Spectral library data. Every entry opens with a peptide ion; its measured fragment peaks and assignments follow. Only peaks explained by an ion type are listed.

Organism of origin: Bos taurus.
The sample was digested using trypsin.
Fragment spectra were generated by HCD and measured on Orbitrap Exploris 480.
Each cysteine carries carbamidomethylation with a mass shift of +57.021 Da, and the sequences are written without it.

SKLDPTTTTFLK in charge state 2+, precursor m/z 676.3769
(120.081,158) <F immonium>; (129.102,1000) <y1-H2O>; (130.086,79) <y1-NH3>; (147.113,154) <y1>; (198.123,75) <b2-H2O>
(199.107,62) <b2-NH3>; (216.134,366) <b2>; (260.196,63) <y2>; (311.207,126) <b3-H2O>; (329.218,162) <b3>
(357.213,36) <int KLD>; (407.265,49) <y3>; (444.245,208) <b4>; (454.757,31) <y8++>; (508.313,54) <y4>
(609.361,42) <y5>; (632.861,40) <y11++>; (649.321,40) <int PTTTTF>; (710.406,48) <y6>; (811.457,38) <y7>
(890.499,36) <y8-H2O>; (908.508,687) <y8>; (927.480,32) <b9-H2O>; (945.491,25) <b9>; (1023.535,279) <y9>
(1092.557,40) <b10>; (1136.619,288) <y10>
Posterior probability: 0.99

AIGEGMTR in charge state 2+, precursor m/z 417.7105
(112.087,49) <R-NH3 immonium>; (157.133,842) <a2>; (158.092,166) <y1-NH3>; (175.119,566) <y1>; (185.128,134) <b2>
(244.093,44) <int GEG>; (259.140,65) <y2-NH3>; (464.228,223) <y4>; (593.269,62) <y5>; (632.276,33) <y6-H2O>
(633.264,44) <y6-NH3>; (650.292,1000) <y6>
Posterior probability: 0.98